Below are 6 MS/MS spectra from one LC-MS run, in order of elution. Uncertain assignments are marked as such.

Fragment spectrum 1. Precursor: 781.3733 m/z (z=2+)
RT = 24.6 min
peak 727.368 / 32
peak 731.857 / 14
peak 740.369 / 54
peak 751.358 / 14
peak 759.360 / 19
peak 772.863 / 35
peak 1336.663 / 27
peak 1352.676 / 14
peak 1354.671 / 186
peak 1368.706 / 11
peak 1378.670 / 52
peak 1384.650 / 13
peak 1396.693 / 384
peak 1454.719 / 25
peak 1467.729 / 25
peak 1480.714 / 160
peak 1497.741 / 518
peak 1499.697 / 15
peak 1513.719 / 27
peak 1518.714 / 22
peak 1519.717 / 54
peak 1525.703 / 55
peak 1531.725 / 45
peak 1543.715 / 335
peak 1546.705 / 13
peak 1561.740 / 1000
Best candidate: (ac)-STRSVSSSSYRRM(ox), probability 0.60; something unlisted, probability 0.40
Measured neutral mass: 1560.732 Da
What each peak is: parent-NH3²⁺ at 772.86 | a12 at 1368.71 | b12-H2O at 1378.67 | b12 at 1396.69 | parent at 1561.74

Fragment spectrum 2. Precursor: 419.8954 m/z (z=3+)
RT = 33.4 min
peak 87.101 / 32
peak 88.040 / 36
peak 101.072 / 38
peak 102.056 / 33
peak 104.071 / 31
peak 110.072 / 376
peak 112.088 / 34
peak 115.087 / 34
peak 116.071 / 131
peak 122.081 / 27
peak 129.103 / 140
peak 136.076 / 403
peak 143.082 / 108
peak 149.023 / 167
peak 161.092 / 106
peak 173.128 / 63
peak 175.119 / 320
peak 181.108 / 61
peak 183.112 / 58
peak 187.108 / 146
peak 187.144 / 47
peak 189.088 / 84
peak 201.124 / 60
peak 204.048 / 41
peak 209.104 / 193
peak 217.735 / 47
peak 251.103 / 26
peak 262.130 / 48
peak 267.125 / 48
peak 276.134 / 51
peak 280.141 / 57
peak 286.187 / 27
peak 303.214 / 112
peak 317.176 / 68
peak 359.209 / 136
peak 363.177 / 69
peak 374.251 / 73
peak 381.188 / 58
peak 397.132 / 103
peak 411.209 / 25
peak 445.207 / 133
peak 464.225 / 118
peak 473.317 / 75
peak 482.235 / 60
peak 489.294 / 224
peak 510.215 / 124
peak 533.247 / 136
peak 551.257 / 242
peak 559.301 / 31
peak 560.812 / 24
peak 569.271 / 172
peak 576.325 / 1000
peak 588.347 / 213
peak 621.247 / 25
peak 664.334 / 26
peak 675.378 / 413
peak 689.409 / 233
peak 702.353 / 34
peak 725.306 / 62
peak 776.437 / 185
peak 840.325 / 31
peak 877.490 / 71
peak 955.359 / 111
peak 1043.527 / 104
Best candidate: HAATTSLSWKR, probability 0.99
PTMs: none
Molecular formula: C55H88N18O16
Monoisotopic mass: 1256.6626 Da
Explained intensity: 57%
Measured neutral mass: 1256.664 Da
Residues whose order the peaks leave open: none
What each peak is: imm. H at 110.07 | imm. R-NH3 at 112.09 | internal AA-CO at 115.09 | internal AA at 143.08 | internal TS-CO at 161.09 | internal SL-CO at 173.13 | y1 at 175.12 | a2 at 181.11 | internal SL-H2O at 183.11 | internal TS at 189.09 | internal SL at 201.12 | b2 at 209.10 | b3-H2O at 262.13 | b6-H2O²⁺ at 276.13 | b3 at 280.14 | y2-NH3 at 286.19 | y2 at 303.21 | b4-H2O at 363.18 | b4 at 381.19 | b5-H2O at 464.23 | b5 at 482.24 | y3 at 489.29 | b6-H2O at 551.26 | y4-NH3 at 559.30 | y10²⁺ at 560.81 | b6 at 569.27 | y4 at 576.33 | y5 at 689.41 | y6 at 776.44 | y7 at 877.49

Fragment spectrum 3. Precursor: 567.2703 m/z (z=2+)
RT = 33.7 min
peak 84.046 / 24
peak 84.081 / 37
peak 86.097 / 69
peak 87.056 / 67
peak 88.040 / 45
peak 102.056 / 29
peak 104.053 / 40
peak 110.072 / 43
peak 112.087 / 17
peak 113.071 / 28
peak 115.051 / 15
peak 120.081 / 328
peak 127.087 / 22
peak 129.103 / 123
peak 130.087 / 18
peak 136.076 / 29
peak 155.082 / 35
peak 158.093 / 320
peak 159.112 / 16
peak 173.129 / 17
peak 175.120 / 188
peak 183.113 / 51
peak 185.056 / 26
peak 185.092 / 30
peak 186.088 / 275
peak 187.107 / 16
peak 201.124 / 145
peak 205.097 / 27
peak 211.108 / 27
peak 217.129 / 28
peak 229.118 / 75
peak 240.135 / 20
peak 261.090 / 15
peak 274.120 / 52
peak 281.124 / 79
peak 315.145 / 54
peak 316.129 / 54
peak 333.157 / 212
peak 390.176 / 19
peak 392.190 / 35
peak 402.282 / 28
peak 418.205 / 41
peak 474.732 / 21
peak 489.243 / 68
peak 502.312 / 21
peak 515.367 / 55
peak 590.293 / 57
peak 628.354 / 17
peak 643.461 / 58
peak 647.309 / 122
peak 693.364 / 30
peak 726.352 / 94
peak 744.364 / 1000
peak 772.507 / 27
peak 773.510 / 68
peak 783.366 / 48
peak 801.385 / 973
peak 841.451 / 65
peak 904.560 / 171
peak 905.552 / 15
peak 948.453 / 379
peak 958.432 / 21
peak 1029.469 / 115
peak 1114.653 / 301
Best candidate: NAFGPGTANER, probability 0.99
PTMs: none
Molecular formula: C47H72N16O17
Monoisotopic mass: 1132.5261 Da
Explained intensity: 68%
Measured neutral mass: 1132.526 Da
Residues whose order the peaks leave open: N1-A2, N9-E10
What each peak is: imm. E-H2O at 84.05 | a1 at 87.06 | imm. E at 102.06 | imm. R-NH3 at 112.09 | imm. F at 120.08 | internal GP-CO at 127.09 | internal GP at 155.08 | a2 at 158.09 | y1 at 175.12 | b2 at 186.09 | internal FG at 205.10 | b3-H2O at 315.15 | b3-NH3 at 316.13 | b3 at 333.16 | b4 at 390.18 | y8-H2O²⁺ at 392.19 | y3 at 418.21 | y9²⁺ at 474.73 | y4 at 489.24 | y5 at 590.29 | y6 at 647.31 | y7-H2O at 726.35 | y7 at 744.36 | y8 at 801.39 | y9 at 948.45

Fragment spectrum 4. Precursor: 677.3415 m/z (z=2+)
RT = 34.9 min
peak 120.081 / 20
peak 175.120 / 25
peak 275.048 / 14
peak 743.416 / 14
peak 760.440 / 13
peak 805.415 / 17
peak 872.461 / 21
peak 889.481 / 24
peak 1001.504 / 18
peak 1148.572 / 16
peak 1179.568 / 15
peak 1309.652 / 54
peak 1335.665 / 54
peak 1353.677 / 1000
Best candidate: STFEETNRTLR, probability 0.90
PTMs: none
Molecular formula: C56H92N18O21
Monoisotopic mass: 1352.6684 Da
Explained intensity: 89%
Measured neutral mass: 1352.668 Da
Residues whose order the peaks leave open: S1-E4, T6-L10
What each peak is: imm. F at 120.08 | y1 at 175.12 | y6-NH3 at 743.42 | y6 at 760.44 | y7-NH3 at 872.46 | y7 at 889.48 | y8-NH3 at 1001.50 | y9-NH3 at 1148.57 | b10 at 1179.57 | parent at 1353.68

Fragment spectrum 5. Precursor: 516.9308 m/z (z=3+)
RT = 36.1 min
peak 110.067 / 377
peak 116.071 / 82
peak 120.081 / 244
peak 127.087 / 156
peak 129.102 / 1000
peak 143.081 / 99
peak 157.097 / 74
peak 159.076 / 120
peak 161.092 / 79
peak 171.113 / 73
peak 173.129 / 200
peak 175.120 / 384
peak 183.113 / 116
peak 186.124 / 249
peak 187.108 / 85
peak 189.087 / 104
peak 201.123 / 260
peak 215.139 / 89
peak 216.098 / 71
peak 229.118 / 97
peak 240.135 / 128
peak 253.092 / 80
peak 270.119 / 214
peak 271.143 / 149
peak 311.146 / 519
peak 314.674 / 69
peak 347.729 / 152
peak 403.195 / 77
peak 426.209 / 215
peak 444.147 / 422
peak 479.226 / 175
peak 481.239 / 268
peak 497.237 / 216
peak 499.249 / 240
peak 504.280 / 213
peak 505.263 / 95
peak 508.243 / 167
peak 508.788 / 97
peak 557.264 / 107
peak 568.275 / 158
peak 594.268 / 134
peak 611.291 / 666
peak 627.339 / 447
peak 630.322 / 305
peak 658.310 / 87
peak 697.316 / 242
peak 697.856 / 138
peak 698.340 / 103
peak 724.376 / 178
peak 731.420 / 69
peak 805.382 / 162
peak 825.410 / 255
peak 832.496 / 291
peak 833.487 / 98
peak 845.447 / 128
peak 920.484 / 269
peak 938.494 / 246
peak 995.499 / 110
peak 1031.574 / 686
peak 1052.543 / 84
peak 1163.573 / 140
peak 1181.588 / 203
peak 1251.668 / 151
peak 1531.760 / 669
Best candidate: (pyro)-QAGKEAEKLGQGVNH, probability 0.99
PTMs: cyclisation to pyroglutamate on the N-terminus
Molecular formula: C65H105N21O23
Monoisotopic mass: 1547.7692 Da
Explained intensity: 27%
Measured neutral mass: 1547.771 Da
Residues whose order the peaks leave open: Q1-K4, G10-Q11, G12-V13, N14-H15
What each peak is: y2-NH3 at 253.09 | y2 at 270.12 | internal GVN at 271.14 | y4 at 426.21 | b5-H2O at 479.23 | b5 at 497.24 | b6 at 568.28 | y6-NH3 at 594.27 | y6 at 611.29 | b7 at 697.32 | y7 at 724.38 | b8 at 825.41 | b9-H2O at 920.48 | b9 at 938.49 | y10 at 1052.54 | b12-NH3 at 1163.57 | y11 at 1181.59

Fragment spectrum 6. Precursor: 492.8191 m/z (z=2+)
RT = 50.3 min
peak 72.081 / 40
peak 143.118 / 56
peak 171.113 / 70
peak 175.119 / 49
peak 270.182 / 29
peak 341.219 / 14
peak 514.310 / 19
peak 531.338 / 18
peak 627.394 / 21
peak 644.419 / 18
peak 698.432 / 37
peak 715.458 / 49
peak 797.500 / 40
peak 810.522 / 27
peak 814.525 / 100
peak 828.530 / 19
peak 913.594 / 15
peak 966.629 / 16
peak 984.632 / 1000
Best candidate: AVVALSLRR, probability 0.99
PTMs: none
Molecular formula: C43H81N15O11
Monoisotopic mass: 983.6240 Da
Explained intensity: 98%
Measured neutral mass: 983.624 Da
Residues whose order the peaks leave open: S6-R8
What each peak is: imm. V at 72.08 | a2 at 143.12 | b2 at 171.11 | y1 at 175.12 | b3 at 270.18 | b4 at 341.22 | y4-NH3 at 514.31 | y4 at 531.34 | y5-NH3 at 627.39 | y5 at 644.42 | y6-NH3 at 698.43 | y6 at 715.46 | y7-NH3 at 797.50 | b8 at 810.52 | y7 at 814.53 | y8 at 913.59 | parent at 984.63

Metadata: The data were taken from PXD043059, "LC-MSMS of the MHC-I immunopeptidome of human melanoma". The sample material stems from Homo sapiens. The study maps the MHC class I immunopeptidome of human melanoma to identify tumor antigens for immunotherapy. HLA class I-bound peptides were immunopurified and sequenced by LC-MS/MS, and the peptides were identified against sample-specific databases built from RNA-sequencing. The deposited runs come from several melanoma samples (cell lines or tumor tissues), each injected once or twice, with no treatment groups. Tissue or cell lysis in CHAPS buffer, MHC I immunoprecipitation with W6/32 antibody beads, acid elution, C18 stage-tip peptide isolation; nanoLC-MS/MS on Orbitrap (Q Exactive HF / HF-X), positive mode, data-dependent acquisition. The spectra come from peptides that were not subjected to protease digestion.